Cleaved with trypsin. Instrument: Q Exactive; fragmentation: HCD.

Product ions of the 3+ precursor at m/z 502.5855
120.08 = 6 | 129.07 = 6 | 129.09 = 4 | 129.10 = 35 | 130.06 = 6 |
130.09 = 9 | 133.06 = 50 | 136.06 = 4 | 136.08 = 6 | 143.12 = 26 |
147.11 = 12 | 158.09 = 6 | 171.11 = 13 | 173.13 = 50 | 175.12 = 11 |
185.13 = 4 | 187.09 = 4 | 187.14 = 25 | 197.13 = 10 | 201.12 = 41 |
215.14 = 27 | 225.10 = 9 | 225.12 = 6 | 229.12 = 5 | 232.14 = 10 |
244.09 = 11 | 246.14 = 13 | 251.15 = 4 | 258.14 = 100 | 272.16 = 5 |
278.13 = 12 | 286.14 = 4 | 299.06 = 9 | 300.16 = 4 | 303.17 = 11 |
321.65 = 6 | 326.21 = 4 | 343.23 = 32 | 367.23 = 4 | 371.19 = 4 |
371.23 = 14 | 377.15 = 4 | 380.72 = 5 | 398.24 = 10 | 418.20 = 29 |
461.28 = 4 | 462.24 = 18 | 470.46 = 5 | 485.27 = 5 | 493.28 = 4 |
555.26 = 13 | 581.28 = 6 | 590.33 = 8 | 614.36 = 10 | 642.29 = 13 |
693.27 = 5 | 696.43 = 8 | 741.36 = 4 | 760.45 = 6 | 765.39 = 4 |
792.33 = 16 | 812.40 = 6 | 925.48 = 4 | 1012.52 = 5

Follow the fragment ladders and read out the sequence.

Precursor: m/z 502.5855; charge: 3+; neutral mass: 1504.735 Da.

y series, read from the C-terminus, beginning at water plus a proton (19.018):
y1 175.12: +156.10 = R
y2 232.14: +57.02 = G
y ion 418.20: +186.06 = a mass that would fit W, or A + D, or E + G
y ion 555.26: +137.06 = H
y ion 642.29: +87.03 = S
y ion 741.36: +99.07 = V
y ion 812.40: +71.04 = A
y ion 925.48: +113.08 = L/I
y ion 1012.52: +87.04 = S
The whole peptide (MH+) lies 493.22 above the last y ion, matching residues left unassigned

Take a proton (1.007) as the start and read the b series from the N-terminus:
b ion 129.07: +128.06 = a mass that would fit Q, or A + G
b ion 244.09: +115.02 = D
b ion 581.28: +337.19 = residues left unassigned
b ion 765.39: +184.11 = a mass that would fit A + L/I

b 244.09 plus y 1012.52 differs from the neutral mass plus two protons by 250.14 = a mass that would fit H + L/I

Putting the steps together: [128.06 Da]D[250.14 Da]SLAVSH[186.06 Da]GR. This is not a full sequence. I and L are not distinguished.

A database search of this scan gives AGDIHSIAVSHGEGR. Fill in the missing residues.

AG accounts for the 128.06 gap (calc. 128.059).
IH accounts for the 250.14 gap (calc. 250.143).
GE accounts for the 186.06 gap (calc. 186.064).
Total: 1504.738 Da calculated, 1504.735 Da from the precursor.

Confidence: 0.99
Fragment matches:
  175.12 y1 +R
  232.14 y2 +G
  418.20 y4 +GE
  555.26 y5 +H
  278.13 y5++
  642.29 y6 +S
  321.65 y6++
  741.36 y7 +V
  371.19 y7++
  812.40 y8 +A
  925.48 y9 +I
  1012.52 y10 +S
  129.07 b2 +AG
  244.09 b3 +D
  581.28 b6 +IHS
  765.39 b8 +IA
  158.09 y1-NH3